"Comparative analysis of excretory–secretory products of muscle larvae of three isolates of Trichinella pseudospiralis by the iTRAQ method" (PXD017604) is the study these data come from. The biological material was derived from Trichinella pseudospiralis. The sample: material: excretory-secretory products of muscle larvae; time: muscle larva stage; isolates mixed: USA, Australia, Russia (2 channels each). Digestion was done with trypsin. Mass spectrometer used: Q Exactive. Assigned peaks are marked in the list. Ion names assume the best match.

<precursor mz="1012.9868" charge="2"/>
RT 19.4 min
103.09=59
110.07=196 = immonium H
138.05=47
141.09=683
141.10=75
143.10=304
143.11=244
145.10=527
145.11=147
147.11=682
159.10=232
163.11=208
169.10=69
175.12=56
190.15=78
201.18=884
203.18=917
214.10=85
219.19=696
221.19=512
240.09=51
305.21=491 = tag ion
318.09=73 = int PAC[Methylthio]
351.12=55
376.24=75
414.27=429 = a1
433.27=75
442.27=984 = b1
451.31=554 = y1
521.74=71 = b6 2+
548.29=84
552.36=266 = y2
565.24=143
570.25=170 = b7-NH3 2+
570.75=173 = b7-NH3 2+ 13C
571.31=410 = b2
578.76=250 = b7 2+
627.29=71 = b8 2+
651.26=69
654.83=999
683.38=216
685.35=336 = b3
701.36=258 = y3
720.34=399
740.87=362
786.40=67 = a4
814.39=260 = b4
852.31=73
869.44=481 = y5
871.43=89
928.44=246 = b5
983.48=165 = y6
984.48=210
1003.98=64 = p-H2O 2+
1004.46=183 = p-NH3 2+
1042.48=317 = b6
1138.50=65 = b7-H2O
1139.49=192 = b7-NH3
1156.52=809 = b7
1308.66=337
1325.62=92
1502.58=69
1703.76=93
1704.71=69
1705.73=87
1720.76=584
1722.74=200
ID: [iTRAQ8plex]-HENENNNPAC[Methylthio]TK[iTRAQ8plex] - 99%
Modifications: an iTRAQ 8-plex tag on the N-terminus, methylthio (MMTS) blocking on C10 and an iTRAQ 8-plex tag on K12
Chemical formula: C68[13C]14H133N25[15N]2O28S2
Precursor mass error: -3.7 ppm